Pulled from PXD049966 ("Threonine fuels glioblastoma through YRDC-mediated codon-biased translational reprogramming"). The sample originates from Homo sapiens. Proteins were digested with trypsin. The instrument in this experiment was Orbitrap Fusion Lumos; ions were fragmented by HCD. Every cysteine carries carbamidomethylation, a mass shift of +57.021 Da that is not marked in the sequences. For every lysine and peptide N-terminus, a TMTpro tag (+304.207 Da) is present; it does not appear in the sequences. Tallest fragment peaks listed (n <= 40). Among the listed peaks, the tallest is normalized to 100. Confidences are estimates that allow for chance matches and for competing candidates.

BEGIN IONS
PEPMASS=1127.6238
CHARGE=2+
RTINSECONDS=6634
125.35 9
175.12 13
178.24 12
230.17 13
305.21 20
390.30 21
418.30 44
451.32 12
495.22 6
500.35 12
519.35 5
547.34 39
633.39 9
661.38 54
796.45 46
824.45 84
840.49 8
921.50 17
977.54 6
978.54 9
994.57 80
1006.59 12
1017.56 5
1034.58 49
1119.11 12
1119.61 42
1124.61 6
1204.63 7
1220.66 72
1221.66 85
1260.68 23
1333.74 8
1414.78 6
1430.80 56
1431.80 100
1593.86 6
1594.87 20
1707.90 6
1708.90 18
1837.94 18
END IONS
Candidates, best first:
#1 LENYPIPEPGPNEVLLR	almost certain
Mods: only the fixed ones; Molecular formula: C97[13C]7H165N23[15N]2O30; Theoretical neutral mass: 2253.2330 Da; Precursor mass error: +0.0 ppm; Explained intensity: 75%; Bonds covered: 10 of 16; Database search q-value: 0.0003; Protein's organism: Homo sapiens; Order not fixed by the main ion series: P7-E8, P9-G10, P11-E13, V14-L16
Fragment assignments:
ion	m/z
y1 +R	175.12
y4 +VLL	500.35
y7 +PNE	840.49
y9 +PG	994.57
y11 +PE	1220.66
y12 +I	1333.74
y13 +P	1430.80
y14 +Y	1593.86
y15 +N	1707.90
b1 +L	418.30
b2 +E	547.34
b3 +N	661.38
b4 +Y	824.45
b5 +P	921.50
b6 +I	1034.58
b8 +PE	1260.68
y9-NH3	977.54
b6-NH3	1017.56
a1	390.30
a2	519.35
a3	633.39
a4	796.45
a6	1006.59
precursor-NH3++	1119.11
internal-PGPNE	495.22
tag ion	305.21
y11 M+1	1221.66